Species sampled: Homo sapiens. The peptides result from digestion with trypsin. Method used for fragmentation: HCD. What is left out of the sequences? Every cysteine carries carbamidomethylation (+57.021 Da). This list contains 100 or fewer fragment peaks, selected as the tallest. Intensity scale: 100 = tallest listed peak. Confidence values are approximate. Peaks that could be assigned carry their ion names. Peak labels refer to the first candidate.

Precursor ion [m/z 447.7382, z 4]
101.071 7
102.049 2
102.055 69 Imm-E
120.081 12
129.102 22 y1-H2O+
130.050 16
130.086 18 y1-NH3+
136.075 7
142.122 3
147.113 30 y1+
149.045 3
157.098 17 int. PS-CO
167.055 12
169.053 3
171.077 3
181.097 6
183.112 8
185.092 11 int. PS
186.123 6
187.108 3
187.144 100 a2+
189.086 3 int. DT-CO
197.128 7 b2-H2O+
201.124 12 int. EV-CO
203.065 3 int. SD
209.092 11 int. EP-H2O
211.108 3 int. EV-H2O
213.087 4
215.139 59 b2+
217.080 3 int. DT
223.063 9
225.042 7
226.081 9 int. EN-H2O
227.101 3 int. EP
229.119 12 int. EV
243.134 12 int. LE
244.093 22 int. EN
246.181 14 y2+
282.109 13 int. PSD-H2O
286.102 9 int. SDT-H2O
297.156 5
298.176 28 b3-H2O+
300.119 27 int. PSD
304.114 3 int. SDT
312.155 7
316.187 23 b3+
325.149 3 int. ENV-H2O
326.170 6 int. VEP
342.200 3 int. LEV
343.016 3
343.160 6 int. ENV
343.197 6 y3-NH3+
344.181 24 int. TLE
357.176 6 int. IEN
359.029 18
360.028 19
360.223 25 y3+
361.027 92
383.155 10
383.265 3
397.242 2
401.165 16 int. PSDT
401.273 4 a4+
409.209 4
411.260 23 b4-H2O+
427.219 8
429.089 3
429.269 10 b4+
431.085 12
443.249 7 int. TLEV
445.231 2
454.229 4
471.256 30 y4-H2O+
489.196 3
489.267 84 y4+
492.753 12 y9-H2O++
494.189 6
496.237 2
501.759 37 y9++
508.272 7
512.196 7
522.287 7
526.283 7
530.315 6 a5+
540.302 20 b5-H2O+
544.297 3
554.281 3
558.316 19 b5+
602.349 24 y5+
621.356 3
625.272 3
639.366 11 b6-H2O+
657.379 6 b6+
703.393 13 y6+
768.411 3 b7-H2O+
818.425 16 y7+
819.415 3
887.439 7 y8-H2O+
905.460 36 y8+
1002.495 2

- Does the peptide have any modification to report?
  No, none to report.

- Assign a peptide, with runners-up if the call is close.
  TITLEVEPSDTIENVK
Certainty: secure

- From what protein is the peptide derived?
  Ubiquitin-ribosomal protein eL40 fusion protein (UBA52, P62987), residues 12 to 27 (shared; other genes: 3).